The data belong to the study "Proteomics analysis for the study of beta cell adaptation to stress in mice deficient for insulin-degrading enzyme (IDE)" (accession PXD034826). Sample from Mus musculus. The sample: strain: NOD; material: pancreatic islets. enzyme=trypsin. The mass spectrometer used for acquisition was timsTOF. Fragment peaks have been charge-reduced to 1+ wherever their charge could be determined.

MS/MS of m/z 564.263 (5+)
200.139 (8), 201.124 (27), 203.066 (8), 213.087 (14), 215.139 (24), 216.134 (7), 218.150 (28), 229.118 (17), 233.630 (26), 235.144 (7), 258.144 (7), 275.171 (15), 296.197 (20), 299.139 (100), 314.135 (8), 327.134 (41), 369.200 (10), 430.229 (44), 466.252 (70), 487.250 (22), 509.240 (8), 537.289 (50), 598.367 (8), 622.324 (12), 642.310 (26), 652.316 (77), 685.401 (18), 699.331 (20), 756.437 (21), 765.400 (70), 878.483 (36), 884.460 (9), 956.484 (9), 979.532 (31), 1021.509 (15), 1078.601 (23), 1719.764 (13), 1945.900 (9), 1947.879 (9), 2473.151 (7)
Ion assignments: nothing assigned
Peptide matches: none found
Observed mass: 2816.279 Da